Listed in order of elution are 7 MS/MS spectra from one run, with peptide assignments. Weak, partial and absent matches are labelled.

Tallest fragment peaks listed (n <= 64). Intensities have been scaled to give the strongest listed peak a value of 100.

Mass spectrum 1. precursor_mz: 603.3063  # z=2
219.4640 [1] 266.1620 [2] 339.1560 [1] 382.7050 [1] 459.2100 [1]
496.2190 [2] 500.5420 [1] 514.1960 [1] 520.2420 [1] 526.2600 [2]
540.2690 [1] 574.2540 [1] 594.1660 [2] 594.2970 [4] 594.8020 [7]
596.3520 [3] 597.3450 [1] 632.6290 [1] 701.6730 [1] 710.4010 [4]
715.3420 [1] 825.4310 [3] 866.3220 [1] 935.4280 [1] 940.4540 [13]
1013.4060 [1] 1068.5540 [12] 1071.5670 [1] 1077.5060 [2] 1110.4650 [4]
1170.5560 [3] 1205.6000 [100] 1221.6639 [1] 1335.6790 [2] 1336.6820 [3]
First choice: HKDDNPNLPR (very high)
Mods: none
Formula: C50H80N18O17
Explained intensity: 28%
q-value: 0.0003
Precursor neutral mass: 1204.598 Da
Stretches of unproven order: P6-R10
Peak identities:
219.4640 [1][?] 266.1620 [2][b2] 339.1560 [1][?] 382.7050 [1][?] 459.2100 [1][b8-NH3++]
496.2190 [2][b4] 500.5420 [1][?] 514.1960 [1][?] 520.2420 [1][?] 526.2600 [2][y9-NH3++]
540.2690 [1][?] 574.2540 [1][?] 594.1660 [2][?] 594.2970 [4][precursor-H2O++] 594.8020 [7][precursor-NH3++]
596.3520 [3][y5] 597.3450 [1][?] 632.6290 [1][?] 701.6730 [1][?] 710.4010 [4][y6]
715.3420 [1][?] 825.4310 [3][y7] 866.3220 [1][?] 935.4280 [1][?] 940.4540 [13][y8]
1013.4060 [1][?] 1068.5540 [12][y9] 1071.5670 [1][?] 1077.5060 [2][?] 1110.4650 [4][?]
1170.5560 [3][?] 1205.6000 [100][?] 1221.6639 [1][?] 1335.6790 [2][?] 1336.6820 [3][?]

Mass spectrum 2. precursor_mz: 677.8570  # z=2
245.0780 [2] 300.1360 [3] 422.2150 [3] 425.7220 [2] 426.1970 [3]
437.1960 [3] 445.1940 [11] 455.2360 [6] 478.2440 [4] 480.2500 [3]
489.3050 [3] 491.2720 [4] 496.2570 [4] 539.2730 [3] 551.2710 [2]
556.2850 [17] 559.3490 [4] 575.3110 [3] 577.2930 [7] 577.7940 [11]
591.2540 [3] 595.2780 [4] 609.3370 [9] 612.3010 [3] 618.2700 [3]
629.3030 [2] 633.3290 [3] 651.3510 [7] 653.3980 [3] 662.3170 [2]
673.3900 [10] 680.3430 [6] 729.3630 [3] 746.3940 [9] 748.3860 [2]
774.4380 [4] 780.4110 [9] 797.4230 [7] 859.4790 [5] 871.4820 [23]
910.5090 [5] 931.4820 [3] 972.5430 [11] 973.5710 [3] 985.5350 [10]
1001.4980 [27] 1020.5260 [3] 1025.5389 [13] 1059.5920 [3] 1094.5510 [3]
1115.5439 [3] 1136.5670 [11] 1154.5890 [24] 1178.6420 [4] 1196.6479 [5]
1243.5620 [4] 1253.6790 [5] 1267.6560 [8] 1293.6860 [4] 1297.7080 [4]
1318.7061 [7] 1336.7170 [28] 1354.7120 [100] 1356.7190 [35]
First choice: SLEDLQLTH(+57.02)NK (high)
Mods: carbamidomethylation on H9
Formula: C57H95N17O21
Explained intensity: 23%
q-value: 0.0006
Precursor neutral mass: 1353.699 Da
Stretches of unproven order: Q6-L7, N10-K11
Peak identities:
245.0780 [2][?] 300.1360 [3][?] 422.2150 [3][?] 425.7220 [2][?] 426.1970 [3][?]
437.1960 [3][?] 445.1940 [11][b4] 455.2360 [6][y3] 478.2440 [4][?] 480.2500 [3][?]
489.3050 [3][?] 491.2720 [4][?] 496.2570 [4][?] 539.2730 [3][?] 551.2710 [2][?]
556.2850 [17][y4] 559.3490 [4][?] 575.3110 [3][?] 577.2930 [7][?] 577.7940 [11][y9++]
591.2540 [3][?] 595.2780 [4][?] 609.3370 [9][?] 612.3010 [3][?] 618.2700 [3][?]
629.3030 [2][?] 633.3290 [3][?] 651.3510 [7][y5-H2O] 653.3980 [3][?] 662.3170 [2][?]
673.3900 [10][?] 680.3430 [6][?] 729.3630 [3][?] 746.3940 [9][?] 748.3860 [2][?]
774.4380 [4][?] 780.4110 [9][?] 797.4230 [7][y6] 859.4790 [5][?] 871.4820 [23][?]
910.5090 [5][y7] 931.4820 [3][?] 972.5430 [11][?] 973.5710 [3][?] 985.5350 [10][?]
1001.4980 [27][?] 1020.5260 [3][?] 1025.5389 [13][y8] 1059.5920 [3][?] 1094.5510 [3][b9]
1115.5439 [3][?] 1136.5670 [11][y9-H2O] 1154.5890 [24][y9] 1178.6420 [4][?] 1196.6479 [5][?]
1243.5620 [4][?] 1253.6790 [5][?] 1267.6560 [8][y10] 1293.6860 [4][?] 1297.7080 [4][?]
1318.7061 [7][?] 1336.7170 [28][?] 1354.7120 [100][?] 1356.7190 [35][?]

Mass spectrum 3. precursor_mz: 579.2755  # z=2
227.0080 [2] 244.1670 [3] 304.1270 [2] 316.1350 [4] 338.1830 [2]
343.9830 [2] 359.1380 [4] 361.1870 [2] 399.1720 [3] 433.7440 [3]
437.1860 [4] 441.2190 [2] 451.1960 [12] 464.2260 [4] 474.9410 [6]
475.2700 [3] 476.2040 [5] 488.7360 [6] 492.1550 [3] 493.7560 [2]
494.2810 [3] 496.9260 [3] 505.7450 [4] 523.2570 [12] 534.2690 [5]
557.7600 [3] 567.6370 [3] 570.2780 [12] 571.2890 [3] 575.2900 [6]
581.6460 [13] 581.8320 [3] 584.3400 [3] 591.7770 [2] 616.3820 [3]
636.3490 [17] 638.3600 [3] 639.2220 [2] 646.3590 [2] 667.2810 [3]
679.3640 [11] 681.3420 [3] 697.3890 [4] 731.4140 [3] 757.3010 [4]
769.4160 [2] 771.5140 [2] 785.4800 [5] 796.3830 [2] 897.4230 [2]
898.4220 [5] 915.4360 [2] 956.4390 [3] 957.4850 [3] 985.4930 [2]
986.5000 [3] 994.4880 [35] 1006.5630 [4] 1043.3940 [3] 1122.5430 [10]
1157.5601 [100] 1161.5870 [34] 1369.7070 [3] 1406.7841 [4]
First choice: FD(-18.01)AYC(+57.02)FKPK (low)
Precursor neutral mass: 1156.536 Da
Peak identities:
227.0080 [2][?] 244.1670 [3][y2] 304.1270 [2][?] 316.1350 [4][b3] 338.1830 [2][?]
343.9830 [2][?] 359.1380 [4][?] 361.1870 [2][?] 399.1720 [3][?] 433.7440 [3][?]
437.1860 [4][?] 441.2190 [2][?] 451.1960 [12][?] 464.2260 [4][?] 474.9410 [6][?]
475.2700 [3][?] 476.2040 [5][?] 488.7360 [6][?] 492.1550 [3][?] 493.7560 [2][?]
494.2810 [3][?] 496.9260 [3][?] 505.7450 [4][y8++] 523.2570 [12][?] 534.2690 [5][?]
557.7600 [3][?] 567.6370 [3][?] 570.2780 [12][precursor-H2O++] 571.2890 [3][?] 575.2900 [6][?]
581.6460 [13][?] 581.8320 [3][?] 584.3400 [3][?] 591.7770 [2][?] 616.3820 [3][?]
636.3490 [17][?] 638.3600 [3][?] 639.2220 [2][b5] 646.3590 [2][?] 667.2810 [3][?]
679.3640 [11][y5] 681.3420 [3][?] 697.3890 [4][?] 731.4140 [3][?] 757.3010 [4][?]
769.4160 [2][?] 771.5140 [2][?] 785.4800 [5][?] 796.3830 [2][?] 897.4230 [2][?]
898.4220 [5][?] 915.4360 [2][?] 956.4390 [3][?] 957.4850 [3][?] 985.4930 [2][?]
986.5000 [3][?] 994.4880 [35][?] 1006.5630 [4][?] 1043.3940 [3][?] 1122.5430 [10][?]
1157.5601 [100][?] 1161.5870 [34][?] 1369.7070 [3][?] 1406.7841 [4][?]

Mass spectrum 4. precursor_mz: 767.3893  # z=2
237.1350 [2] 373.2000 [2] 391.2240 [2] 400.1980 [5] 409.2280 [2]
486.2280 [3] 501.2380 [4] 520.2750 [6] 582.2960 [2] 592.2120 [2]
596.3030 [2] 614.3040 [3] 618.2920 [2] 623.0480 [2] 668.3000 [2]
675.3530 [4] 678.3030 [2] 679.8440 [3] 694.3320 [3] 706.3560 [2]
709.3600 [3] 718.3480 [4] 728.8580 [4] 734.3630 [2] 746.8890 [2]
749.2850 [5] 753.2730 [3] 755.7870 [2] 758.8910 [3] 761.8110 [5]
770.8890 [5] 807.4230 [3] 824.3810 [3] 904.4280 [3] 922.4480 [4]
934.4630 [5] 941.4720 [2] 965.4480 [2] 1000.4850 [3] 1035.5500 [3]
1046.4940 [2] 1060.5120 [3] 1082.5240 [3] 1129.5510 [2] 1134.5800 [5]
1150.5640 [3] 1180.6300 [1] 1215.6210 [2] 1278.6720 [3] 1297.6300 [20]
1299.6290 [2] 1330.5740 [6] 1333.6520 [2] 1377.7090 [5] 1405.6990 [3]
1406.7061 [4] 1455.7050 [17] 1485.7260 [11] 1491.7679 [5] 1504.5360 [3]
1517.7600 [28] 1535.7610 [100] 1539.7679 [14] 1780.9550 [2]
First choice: VHYTVC(+57.02)IWRN(+0.98)GK (low)
Precursor neutral mass: 1532.764 Da
Peak identities:
237.1350 [2][b2] 373.2000 [2][?] 391.2240 [2][?] 400.1980 [5][b3] 409.2280 [2][?]
486.2280 [3][?] 501.2380 [4][b4] 520.2750 [6][?] 582.2960 [2][b5-H2O] 592.2120 [2][?]
596.3030 [2][?] 614.3040 [3][?] 618.2920 [2][?] 623.0480 [2][?] 668.3000 [2][?]
675.3530 [4][?] 678.3030 [2][?] 679.8440 [3][?] 694.3320 [3][b11++] 706.3560 [2][?]
709.3600 [3][?] 718.3480 [4][?] 728.8580 [4][?] 734.3630 [2][?] 746.8890 [2][?]
749.2850 [5][?] 753.2730 [3][?] 755.7870 [2][?] 758.8910 [3][?] 761.8110 [5][?]
770.8890 [5][?] 807.4230 [3][?] 824.3810 [3][?] 904.4280 [3][?] 922.4480 [4][?]
934.4630 [5][y7] 941.4720 [2][?] 965.4480 [2][?] 1000.4850 [3][?] 1035.5500 [3][?]
1046.4940 [2][?] 1060.5120 [3][?] 1082.5240 [3][?] 1129.5510 [2][?] 1134.5800 [5][y9]
1150.5640 [3][?] 1180.6300 [1][?] 1215.6210 [2][b9] 1278.6720 [3][?] 1297.6300 [20][y10]
1299.6290 [2][?] 1330.5740 [6][?] 1333.6520 [2][?] 1377.7090 [5][?] 1405.6990 [3][?]
1406.7061 [4][?] 1455.7050 [17][?] 1485.7260 [11][?] 1491.7679 [5][?] 1504.5360 [3][?]
1517.7600 [28][?] 1535.7610 [100][?] 1539.7679 [14][?] 1780.9550 [2][?]

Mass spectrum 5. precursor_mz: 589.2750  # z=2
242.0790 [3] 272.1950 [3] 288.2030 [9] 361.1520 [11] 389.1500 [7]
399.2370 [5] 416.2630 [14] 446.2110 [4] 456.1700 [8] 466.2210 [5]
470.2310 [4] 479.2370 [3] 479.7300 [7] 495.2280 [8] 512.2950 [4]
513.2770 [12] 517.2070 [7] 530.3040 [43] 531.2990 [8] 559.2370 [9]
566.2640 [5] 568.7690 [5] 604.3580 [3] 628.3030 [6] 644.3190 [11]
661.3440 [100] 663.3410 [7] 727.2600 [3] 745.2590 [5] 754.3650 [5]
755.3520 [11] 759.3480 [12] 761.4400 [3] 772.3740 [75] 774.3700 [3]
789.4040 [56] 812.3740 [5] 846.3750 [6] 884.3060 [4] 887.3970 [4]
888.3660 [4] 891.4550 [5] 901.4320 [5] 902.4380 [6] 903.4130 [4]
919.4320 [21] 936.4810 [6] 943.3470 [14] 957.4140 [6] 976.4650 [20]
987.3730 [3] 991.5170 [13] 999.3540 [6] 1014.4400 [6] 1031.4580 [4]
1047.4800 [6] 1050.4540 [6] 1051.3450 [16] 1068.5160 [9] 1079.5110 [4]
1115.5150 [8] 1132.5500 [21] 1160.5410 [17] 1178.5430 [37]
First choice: DS(-18.01)GFQMNQLR (low) or D(-18.01)SGFQMNQLR (low)
The site of the modification is ambiguous.
Precursor neutral mass: 1176.535 Da
Peak identities, assuming the first:
242.0790 [3][b3] 272.1950 [3][?] 288.2030 [9][y2] 361.1520 [11][a4] 389.1500 [7][b4]
399.2370 [5][y3-NH3] 416.2630 [14][y3] 446.2110 [4][?] 456.1700 [8][?] 466.2210 [5][?]
470.2310 [4][?] 479.2370 [3][?] 479.7300 [7][?] 495.2280 [8][?] 512.2950 [4][y4-H2O]
513.2770 [12][y4-NH3] 517.2070 [7][b5] 530.3040 [43][y4] 531.2990 [8][?] 559.2370 [9][?]
566.2640 [5][?] 568.7690 [5][?] 604.3580 [3][?] 628.3030 [6][?] 644.3190 [11][y5-NH3]
661.3440 [100][y5] 663.3410 [7][?] 727.2600 [3][?] 745.2590 [5][b7-NH3] 754.3650 [5][?]
755.3520 [11][?] 759.3480 [12][?] 761.4400 [3][?] 772.3740 [75][y6-NH3] 774.3700 [3][?]
789.4040 [56][y6] 812.3740 [5][?] 846.3750 [6][?] 884.3060 [4][?] 887.3970 [4][?]
888.3660 [4][?] 891.4550 [5][?] 901.4320 [5][?] 902.4380 [6][?] 903.4130 [4][?]
919.4320 [21][y7-NH3] 936.4810 [6][y7] 943.3470 [14][?] 957.4140 [6][?] 976.4650 [20][y8-NH3]
987.3730 [3][?] 991.5170 [13][?] 999.3540 [6][?] 1014.4400 [6][?] 1031.4580 [4][?]
1047.4800 [6][?] 1050.4540 [6][?] 1051.3450 [16][?] 1068.5160 [9][?] 1079.5110 [4][?]
1115.5150 [8][?] 1132.5500 [21][?] 1160.5410 [17][?] 1178.5430 [37][?]

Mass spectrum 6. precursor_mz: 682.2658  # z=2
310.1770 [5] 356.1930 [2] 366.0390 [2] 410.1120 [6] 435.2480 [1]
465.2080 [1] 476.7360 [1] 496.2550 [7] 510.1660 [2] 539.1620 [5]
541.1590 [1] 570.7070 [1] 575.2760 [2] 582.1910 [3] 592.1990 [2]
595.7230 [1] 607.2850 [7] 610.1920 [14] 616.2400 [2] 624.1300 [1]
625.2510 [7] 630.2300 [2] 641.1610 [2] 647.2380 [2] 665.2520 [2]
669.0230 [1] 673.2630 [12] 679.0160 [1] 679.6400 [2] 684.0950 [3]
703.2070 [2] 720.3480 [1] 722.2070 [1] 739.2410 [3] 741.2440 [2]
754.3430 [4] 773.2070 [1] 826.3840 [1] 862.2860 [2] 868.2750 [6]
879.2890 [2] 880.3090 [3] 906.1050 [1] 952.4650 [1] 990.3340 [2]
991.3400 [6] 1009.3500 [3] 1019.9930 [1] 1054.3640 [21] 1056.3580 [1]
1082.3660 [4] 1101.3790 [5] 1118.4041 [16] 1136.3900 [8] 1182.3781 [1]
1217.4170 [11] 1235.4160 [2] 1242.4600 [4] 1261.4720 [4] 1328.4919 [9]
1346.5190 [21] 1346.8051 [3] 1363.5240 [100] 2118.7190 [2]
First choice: no reliable match
Precursor neutral mass: 1362.517 Da

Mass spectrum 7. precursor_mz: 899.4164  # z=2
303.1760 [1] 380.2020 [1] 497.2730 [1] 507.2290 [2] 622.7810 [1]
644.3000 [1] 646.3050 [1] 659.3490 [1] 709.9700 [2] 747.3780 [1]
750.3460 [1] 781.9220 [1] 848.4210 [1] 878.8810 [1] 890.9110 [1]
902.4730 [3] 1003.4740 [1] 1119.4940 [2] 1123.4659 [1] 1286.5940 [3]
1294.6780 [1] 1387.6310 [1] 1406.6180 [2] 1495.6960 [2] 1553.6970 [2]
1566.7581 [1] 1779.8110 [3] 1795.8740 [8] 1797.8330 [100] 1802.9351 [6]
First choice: MLFDKN(+0.98)GNMAGISDQR (high)
Mods: deamidation on N6
Formula: C74H120N22O26S2
Explained intensity: 6%
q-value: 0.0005
Precursor neutral mass: 1796.818 Da
Stretches of unproven order: M1-L2, K5-N6, G7-D14, Q15-R16
Peak identities:
303.1760 [1][y2] 380.2020 [1][?] 497.2730 [1][?] 507.2290 [2][b4] 622.7810 [1][?]
644.3000 [1][?] 646.3050 [1][y12++] 659.3490 [1][?] 709.9700 [2][?] 747.3780 [1][?]
750.3460 [1][b6] 781.9220 [1][?] 848.4210 [1][?] 878.8810 [1][?] 890.9110 [1][?]
902.4730 [3][?] 1003.4740 [1][?] 1119.4940 [2][?] 1123.4659 [1][?] 1286.5940 [3][?]
1294.6780 [1][?] 1387.6310 [1][?] 1406.6180 [2][y13] 1495.6960 [2][?] 1553.6970 [2][y14]
1566.7581 [1][?] 1779.8110 [3][?] 1795.8740 [8][?] 1797.8330 [100][?] 1802.9351 [6][?]

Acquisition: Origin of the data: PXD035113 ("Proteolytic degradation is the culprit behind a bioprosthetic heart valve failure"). Sampled organism(s): Homo sapiens. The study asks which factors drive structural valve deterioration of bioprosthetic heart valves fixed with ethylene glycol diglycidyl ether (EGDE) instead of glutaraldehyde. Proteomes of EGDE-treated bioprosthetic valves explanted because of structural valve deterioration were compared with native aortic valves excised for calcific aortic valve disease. The protease here was trypsin. Instrument: maXis.